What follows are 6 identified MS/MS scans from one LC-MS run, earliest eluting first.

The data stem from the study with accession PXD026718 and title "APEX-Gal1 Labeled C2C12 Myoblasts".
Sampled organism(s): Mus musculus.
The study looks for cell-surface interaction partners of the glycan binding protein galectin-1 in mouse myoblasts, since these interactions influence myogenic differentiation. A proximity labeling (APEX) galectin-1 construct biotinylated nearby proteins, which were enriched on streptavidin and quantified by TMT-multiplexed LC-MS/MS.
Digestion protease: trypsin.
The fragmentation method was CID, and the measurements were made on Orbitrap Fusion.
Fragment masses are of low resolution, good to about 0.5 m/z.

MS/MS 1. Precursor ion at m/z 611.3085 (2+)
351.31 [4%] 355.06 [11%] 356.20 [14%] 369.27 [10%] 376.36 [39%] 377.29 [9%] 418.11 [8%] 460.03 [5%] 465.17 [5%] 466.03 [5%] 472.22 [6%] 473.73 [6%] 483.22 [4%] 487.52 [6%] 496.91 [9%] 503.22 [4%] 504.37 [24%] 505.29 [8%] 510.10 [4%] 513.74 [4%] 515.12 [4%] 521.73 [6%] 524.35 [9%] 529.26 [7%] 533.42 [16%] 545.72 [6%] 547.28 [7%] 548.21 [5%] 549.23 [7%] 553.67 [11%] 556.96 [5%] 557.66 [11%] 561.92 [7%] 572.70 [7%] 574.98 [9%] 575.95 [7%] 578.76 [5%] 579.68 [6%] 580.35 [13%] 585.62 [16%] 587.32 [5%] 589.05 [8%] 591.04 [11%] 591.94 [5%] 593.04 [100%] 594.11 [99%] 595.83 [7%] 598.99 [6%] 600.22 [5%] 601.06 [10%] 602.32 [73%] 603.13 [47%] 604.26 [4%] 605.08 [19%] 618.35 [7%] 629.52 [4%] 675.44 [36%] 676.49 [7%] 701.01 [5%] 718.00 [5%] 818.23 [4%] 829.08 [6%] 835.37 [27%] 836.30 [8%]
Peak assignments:
b4-H2O: 369.27
y1: 376.36
y1 iso1: 377.29
y2: 504.37
y2 iso1: 505.29
b5-H2O: 529.26
y7++: 533.42
b5: 547.28
p-H2O++: 602.32
y3: 618.35
y4: 675.44
y4 iso1: 676.49
y5: 835.37
y5 iso1: 836.30
What it could be:
- VGTEC(cam)GNQK(tmt) [firm]
Explained intensity: 33%
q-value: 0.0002
From protein: Filamin-A (Flna, Q8BTM8)
Location: 570-578
Taxon: Mus musculus

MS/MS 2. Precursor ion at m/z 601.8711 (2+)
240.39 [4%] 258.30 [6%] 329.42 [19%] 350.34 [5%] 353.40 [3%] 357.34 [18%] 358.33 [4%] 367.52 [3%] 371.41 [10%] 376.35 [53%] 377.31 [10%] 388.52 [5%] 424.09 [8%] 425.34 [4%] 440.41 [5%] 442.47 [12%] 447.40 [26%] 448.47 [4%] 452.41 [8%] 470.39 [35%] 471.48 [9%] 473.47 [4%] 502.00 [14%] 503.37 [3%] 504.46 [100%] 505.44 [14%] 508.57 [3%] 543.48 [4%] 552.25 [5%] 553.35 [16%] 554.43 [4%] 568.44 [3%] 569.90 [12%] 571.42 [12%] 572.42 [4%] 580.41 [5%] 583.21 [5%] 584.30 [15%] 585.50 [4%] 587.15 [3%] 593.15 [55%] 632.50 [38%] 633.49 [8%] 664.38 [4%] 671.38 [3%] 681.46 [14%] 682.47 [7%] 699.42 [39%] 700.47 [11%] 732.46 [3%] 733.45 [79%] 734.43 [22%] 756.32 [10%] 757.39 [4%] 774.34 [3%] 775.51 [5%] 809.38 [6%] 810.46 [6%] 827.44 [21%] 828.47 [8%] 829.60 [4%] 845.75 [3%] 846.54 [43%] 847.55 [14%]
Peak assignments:
b3: 258.30
a4: 329.42
b4: 357.34
y1: 376.35
y1 iso1: 377.31
y2: 447.40
y2 iso1: 448.47
b5-H2O: 452.41
b5: 470.39
b5 iso1: 471.48
y8++: 502.00
y3: 504.46
y3 iso1: 505.44
b6-H2O: 553.35
b6-H2O iso1: 554.43
b6: 571.42
b6 iso1: 572.42
p-H2O++: 593.15
y4: 632.50
y4 iso1: 633.49
b7-H2O: 681.46
b7: 699.42
b7 iso1: 700.47
y5: 733.45
y5 iso1: 734.43
b8: 756.32
b8 iso1: 757.39
b9: 827.44
y6: 846.54
y6 iso1: 847.55
What it could be:
- VTGVITQGAK(tmt) [firm]
Explained intensity: 79%
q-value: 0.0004
From protein: EGF-like repeat and discoidin I-like domain-containing protein 3 (Edil3, O35474)
Location: 226-235
Taxon: Mus musculus

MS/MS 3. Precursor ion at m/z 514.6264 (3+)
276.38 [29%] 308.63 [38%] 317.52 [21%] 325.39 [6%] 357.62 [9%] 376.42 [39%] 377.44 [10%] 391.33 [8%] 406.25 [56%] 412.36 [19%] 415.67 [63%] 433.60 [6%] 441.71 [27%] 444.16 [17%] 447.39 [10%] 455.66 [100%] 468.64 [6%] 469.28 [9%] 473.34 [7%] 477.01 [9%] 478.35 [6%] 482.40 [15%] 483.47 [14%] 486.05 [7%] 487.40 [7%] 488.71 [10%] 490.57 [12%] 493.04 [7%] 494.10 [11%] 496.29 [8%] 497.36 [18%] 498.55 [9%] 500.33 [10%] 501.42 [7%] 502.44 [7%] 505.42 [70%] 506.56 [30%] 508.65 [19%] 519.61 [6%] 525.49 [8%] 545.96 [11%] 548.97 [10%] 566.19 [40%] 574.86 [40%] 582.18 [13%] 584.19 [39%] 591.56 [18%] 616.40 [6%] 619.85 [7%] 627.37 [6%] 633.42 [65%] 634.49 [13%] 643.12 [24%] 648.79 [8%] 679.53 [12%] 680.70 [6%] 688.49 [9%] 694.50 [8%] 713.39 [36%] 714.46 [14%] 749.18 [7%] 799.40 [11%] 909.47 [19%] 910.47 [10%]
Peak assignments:
y3++: 317.52
y1: 376.42
y1 iso1: 377.44
b4: 412.36
b9++: 455.66
y2-H2O: 487.40
y6++: 488.71
y2: 505.42
y2 iso1: 506.56
b10++: 519.61
y8++ or b6: 566.19
b11-H2O++: 574.86
b11++: 584.19
y3-NH3: 616.40
y3: 633.42
y3 iso1: 634.49
y10++: 679.53
b7: 713.39
b7 iso1: 714.46
b9: 909.47
b9 iso1: 910.47
What it could be:
- SPARPGFPVQEK(tmt) [firm]
Explained intensity: 50%
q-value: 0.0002
From protein: Fibulin-2 (Fbln2, P37889)
Location: 303-314
Taxon: Mus musculus

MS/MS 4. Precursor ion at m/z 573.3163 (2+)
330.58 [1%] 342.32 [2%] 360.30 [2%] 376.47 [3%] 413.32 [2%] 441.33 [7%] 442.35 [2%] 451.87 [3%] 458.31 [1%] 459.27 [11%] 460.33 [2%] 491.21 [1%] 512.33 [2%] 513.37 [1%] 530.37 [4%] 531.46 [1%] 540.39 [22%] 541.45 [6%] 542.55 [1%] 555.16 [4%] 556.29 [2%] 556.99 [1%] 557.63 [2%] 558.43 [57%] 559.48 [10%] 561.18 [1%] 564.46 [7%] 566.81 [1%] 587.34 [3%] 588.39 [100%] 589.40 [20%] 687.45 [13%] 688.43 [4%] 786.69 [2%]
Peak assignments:
y1: 376.47
b4-H2O: 441.33
b4-H2O iso1: 442.35
b4: 459.27
b4 iso1: 460.33
a5: 530.37
b5-H2O: 540.39
b5-H2O iso1: 541.45
b5: 558.43
b5 iso1: 559.48
p-H2O++: 564.46
y3: 588.39
y3 iso1: 589.40
y4: 687.45
y4 iso1: 688.43
y5: 786.69
What it could be:
- ETEVVPDK(tmt) [firm]
Explained intensity: 90%
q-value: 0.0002
From protein: Trophoblast glycoprotein (Tpbg, Q9Z0L0)
Location: 317-324
Taxon: Mus musculus

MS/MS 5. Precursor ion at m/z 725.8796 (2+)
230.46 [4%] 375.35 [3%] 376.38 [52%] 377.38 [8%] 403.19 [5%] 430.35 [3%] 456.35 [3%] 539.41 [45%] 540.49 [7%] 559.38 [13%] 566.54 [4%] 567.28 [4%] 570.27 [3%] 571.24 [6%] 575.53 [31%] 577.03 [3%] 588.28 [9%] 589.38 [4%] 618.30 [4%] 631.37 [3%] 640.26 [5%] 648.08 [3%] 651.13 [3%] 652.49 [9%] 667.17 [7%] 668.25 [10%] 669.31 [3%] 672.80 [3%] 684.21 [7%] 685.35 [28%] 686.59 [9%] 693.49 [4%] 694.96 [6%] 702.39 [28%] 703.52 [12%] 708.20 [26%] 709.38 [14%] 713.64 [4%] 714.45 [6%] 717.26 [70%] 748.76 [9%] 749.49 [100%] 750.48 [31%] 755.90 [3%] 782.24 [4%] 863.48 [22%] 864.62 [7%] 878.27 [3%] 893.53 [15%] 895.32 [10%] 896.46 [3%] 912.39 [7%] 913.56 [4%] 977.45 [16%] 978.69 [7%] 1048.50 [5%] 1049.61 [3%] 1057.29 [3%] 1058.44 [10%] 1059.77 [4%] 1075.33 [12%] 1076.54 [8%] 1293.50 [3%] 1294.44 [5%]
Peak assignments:
a3: 375.35
y1: 376.38
y1 iso1: 377.38
b3: 403.19
b4-H2O: 456.35
y2: 539.41
y2 iso1: 540.49
b5-H2O: 570.27
b5-NH3: 571.24
y8++: 575.53
b5: 588.28
b5 iso1: 589.38
y3: 652.49
b6-H2O: 684.21
b6-NH3: 685.35
b6: 702.39
b6 iso1: 703.52
p-H2O++: 717.26
y4: 749.49
y4 iso1: 750.48
b7-NH3: 782.24
y5: 863.48
y5 iso1: 864.62
b8-NH3: 895.32
b8-NH3 iso1: 896.46
b8: 912.39
b8 iso1: 913.56
y6: 977.45
y7: 1048.50
y7 iso1: 1049.61
b9-NH3: 1058.44
b9: 1075.33
What it could be:
- WDTANNPLYK(tmt) [firm]
Explained intensity: 74%
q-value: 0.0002

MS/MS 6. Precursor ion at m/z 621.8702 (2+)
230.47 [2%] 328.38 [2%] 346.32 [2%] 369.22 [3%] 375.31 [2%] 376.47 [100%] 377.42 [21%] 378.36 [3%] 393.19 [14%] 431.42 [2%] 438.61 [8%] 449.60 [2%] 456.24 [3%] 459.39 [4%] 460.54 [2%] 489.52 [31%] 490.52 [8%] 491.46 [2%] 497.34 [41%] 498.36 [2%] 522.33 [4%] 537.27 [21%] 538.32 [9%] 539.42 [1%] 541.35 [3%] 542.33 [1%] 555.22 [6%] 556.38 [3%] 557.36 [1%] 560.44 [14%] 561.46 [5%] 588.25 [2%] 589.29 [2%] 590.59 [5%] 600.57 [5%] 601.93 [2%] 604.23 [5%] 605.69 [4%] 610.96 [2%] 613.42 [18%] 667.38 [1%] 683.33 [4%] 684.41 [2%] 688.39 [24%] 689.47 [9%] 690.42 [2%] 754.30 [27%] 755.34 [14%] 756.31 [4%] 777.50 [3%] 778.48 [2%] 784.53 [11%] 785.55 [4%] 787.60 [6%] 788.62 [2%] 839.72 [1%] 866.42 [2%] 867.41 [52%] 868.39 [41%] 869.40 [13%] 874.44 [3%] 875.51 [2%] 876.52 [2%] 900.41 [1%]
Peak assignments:
b3-H2O: 328.38
b3: 346.32
y1: 376.47
y1 iso1: 377.42
y5++: 393.19
b4: 459.39
y3: 590.59
y5: 784.53
y5 iso1: 785.55
b8: 867.41
What it could be:
- MTILPPVDK(tmt) [good]
Explained intensity: 36%
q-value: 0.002
From protein: Alanine aminotransferase 2 (Gpt2, Q8BGT5)
Location: 494-502
Taxon: Mus musculus